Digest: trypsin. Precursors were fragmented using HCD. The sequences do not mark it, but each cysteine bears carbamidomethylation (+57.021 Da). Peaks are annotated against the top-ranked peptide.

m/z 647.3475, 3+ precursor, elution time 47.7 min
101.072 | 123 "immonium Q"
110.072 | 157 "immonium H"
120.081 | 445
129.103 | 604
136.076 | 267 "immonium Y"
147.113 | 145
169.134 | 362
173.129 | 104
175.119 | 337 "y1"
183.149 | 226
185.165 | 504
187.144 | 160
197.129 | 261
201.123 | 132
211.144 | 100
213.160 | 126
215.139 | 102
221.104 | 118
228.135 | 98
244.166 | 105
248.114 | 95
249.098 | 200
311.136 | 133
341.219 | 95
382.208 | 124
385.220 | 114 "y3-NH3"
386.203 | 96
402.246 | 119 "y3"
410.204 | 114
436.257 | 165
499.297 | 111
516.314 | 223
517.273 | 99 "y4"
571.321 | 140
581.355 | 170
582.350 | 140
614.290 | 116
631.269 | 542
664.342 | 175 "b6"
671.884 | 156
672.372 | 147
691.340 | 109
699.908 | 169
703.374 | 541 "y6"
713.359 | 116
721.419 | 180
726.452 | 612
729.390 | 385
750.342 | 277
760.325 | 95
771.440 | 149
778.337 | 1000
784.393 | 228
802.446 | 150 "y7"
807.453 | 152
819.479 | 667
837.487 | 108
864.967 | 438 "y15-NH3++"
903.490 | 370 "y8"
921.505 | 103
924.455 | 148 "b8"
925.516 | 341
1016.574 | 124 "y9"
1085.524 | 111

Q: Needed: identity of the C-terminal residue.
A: It is arginine (R).

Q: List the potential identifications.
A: GHQLLDPYLTVSVDQVR
Reliability: secure, 99%
Next best: none found

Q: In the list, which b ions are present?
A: b6 and b8.